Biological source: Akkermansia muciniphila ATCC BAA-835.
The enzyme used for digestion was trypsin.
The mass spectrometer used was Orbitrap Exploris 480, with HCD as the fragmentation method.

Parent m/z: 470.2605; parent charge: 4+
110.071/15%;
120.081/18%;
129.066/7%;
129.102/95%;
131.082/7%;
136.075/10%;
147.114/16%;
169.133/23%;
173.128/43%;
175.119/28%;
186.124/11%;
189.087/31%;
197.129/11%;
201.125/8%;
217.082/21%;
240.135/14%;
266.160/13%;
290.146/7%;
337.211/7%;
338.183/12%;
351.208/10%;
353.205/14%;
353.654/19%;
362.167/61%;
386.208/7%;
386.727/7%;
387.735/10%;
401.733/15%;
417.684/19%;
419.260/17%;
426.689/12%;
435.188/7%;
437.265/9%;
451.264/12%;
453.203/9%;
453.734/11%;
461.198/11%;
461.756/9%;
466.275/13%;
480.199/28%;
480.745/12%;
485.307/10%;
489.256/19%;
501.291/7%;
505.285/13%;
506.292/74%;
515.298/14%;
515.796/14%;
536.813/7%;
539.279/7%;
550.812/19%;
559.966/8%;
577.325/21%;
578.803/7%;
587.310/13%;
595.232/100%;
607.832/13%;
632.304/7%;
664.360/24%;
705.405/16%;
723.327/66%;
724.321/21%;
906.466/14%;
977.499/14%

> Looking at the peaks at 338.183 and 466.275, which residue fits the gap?
The interval measures 128.092 and matches lysine (K), residue mass 128.095.

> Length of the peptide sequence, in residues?
It contains 20 residues.

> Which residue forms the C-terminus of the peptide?
K, that is, lysine.

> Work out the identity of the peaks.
{"147.114": "y1 +K", "419.260": "y4 +SGK", "506.292": "y5 +S", "577.325": "y6 +A", "664.360": "y7 +S", "906.466": "y10 +GAN", "453.734": "y10++", "977.499": "y11 +A", "489.256": "y11++", "587.310": "y13++ +PV", "559.966": "y18+++", "201.125": "b2 +TV", "338.183": "b3 +H", "466.275": "b4 +K", "705.405": "b7 +PAA", "353.205": "b7++", "401.733": "b8++ +P", "451.264": "b9++ +V", "515.298": "b11++ +AG", "550.812": "b12++ +A", "607.832": "b13++ +N", "129.102": "y1-H2O", "480.745": "y11-NH3++", "578.803": "y13-NH3++", "173.128": "a2", "240.135": "internal PAA", "110.071": "imm(H)", "515.796": "b11++ isotope"}

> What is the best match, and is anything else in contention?
#1 TVHKPAAPVAGANSASSGKK | 0.99

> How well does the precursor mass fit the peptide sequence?
The theoretical m/z is 470.2603, which gives an error of +0.5 ppm.